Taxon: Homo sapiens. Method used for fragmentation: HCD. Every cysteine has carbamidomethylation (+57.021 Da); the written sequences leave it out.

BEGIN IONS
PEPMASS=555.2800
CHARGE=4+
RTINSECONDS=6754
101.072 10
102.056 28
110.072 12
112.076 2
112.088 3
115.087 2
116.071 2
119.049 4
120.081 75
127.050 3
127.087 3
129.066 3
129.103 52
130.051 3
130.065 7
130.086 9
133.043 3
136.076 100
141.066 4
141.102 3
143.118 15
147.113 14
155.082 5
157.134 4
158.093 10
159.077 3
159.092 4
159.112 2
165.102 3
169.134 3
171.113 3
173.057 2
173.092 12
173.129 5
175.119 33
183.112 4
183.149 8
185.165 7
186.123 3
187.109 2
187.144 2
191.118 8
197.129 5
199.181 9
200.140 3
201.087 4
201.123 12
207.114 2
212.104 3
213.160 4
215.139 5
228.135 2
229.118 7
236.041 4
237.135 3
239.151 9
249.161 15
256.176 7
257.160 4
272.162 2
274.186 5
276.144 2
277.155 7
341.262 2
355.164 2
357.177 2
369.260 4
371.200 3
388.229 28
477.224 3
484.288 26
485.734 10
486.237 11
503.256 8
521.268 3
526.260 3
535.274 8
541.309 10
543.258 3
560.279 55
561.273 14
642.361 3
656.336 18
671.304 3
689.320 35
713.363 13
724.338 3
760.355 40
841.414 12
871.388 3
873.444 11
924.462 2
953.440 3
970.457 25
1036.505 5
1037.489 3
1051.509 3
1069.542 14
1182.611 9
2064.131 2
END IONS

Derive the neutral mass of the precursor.
By the relation M = (m/z − 1.00728) × 4, M is 2217.091 Da.

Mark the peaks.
{"175.119": "y1 +R", "274.186": "y2 +V", "388.229": "y3 +N", "503.256": "y4 +D", "560.279": "y5 +G", "689.320": "y6 +E", "760.355": "y7 +A", "873.444": "y8 +L", "1036.505": "y9 +Y", "256.176": "b2 +VR", "369.260": "b3 +I", "484.288": "b4 +N[Deamidated]", "541.309": "b5 +G", "656.336": "b6 +D", "713.363": "b7 +G", "841.414": "b8 +Q", "970.457": "b9 +E", "485.734": "b9++", "535.274": "b10++ +V", "1182.611": "b11 +L", "158.093": "y1-NH3", "257.160": "y2-NH3", "371.200": "y3-NH3", "543.258": "y5-NH3", "671.304": "y6-H2O", "239.151": "b2-NH3", "120.081": "b2-NH3++", "953.440": "b9-NH3", "477.224": "b9-NH3++", "1051.509": "b10-H2O", "526.260": "b10-H2O++", "341.262": "a3", "173.057": "internal N[Deamidated]G", "173.092": "internal AE-CO", "185.165": "internal VL-CO", "201.087": "internal AE", "201.123": "internal IN[Deamidated]-CO", "213.160": "internal VL", "229.118": "internal IN[Deamidated]", "249.161": "internal LY-CO", "277.155": "internal LY", "357.177": "internal QEV", "101.072": "imm Q", "102.056": "imm E", "112.088": "imm R-NH3", "136.076": "imm Y", "486.237": "b9++ 13C"}

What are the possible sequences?
1. VRIN[Deamidated]GDGQEVLYLAEGDNVR | 0.99